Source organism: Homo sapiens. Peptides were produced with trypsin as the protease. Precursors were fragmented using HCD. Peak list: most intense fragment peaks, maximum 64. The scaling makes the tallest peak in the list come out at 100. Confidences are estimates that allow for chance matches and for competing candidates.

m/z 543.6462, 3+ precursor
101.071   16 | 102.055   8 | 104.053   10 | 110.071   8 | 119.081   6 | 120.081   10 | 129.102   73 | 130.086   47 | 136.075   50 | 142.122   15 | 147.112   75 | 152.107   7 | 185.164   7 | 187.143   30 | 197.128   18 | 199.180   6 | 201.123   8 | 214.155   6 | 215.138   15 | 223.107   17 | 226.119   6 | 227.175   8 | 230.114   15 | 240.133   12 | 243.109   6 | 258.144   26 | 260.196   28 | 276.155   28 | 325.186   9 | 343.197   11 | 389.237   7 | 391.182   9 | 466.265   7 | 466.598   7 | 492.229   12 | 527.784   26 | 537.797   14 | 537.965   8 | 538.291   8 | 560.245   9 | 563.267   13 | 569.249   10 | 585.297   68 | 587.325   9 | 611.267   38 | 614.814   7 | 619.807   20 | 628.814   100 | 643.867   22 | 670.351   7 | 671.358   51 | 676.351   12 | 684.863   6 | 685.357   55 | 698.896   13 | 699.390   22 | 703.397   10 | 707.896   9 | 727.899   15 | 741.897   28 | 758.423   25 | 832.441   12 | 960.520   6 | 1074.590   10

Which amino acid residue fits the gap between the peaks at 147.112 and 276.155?
The match is glutamate (E): gap 129.043, residue mass 129.043.

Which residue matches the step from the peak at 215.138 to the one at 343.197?
A gap of 128.059 fits glutamine (Q), residue mass 128.059.

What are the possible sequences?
{"LTQLVNKESNLIEK": 0.99}

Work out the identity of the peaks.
[(101.071, "imm Q"), (102.055, "imm E"), (129.102, "y1-H2O"), (130.086, "y1-NH3"), (147.112, "y1"), (187.143, "a2"), (197.128, "b2-H2O"), (215.138, "b2"), (258.144, "y2-H2O"), (276.155, "y2"), (325.186, "b3-H2O"), (343.197, "b3"), (389.237, "y3"), (537.797, "y9^2"), (537.965, "p-NH3^3"), (587.325, "y10^2"), (643.867, "y11^2"), (698.896, "y12-H2O^2"), (699.390, "y12-NH3^2"), (703.397, "y6"), (707.896, "y12^2"), (758.423, "y13^2"), (832.441, "y7"), (960.520, "y8"), (1074.590, "y9")]

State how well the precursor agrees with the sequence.
We calculate m/z 543.6454, so the error is +1.4 ppm.

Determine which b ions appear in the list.
b2 and b3.